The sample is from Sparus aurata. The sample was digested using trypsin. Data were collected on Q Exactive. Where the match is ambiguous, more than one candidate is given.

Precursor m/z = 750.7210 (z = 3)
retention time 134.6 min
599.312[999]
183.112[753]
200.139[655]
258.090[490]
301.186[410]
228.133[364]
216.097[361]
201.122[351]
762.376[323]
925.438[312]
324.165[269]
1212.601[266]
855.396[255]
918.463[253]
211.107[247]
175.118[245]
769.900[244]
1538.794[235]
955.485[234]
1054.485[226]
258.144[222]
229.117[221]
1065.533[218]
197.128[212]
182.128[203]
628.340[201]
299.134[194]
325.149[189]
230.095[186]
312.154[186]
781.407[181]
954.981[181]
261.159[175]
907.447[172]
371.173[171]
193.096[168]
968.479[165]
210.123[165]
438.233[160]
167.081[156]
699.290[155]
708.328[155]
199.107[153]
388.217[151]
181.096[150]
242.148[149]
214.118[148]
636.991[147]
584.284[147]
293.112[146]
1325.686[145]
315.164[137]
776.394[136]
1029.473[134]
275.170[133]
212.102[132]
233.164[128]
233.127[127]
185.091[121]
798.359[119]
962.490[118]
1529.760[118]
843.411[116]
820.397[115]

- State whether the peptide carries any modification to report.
  Yes. To report: carbamidomethylation on C5.

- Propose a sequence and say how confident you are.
  QVNPC[+57.0215]IGGVIFFHETLYQK (confidence 99%)

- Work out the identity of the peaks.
  200.139 → a2
210.123 → b2-H2O
211.107 → b2-NH3
214.118 → int GGV
228.133 → b2
258.144 → y2-NH3
275.170 → y2
324.165 → b3-H2O
325.149 → b3-NH3
371.173 → int PC[+57.0215]I
438.233 → y3
584.284 → int PC[+57.0215]IGGV
636.991 → y16 3+
769.900 → y13 2+
781.407 → y6
907.447 → b9-H2O
918.463 → y7
954.981 → y16 2+
955.485 → y16 2+ 13C
1065.533 → y8
1212.601 → y9
1325.686 → y10
1538.794 → y13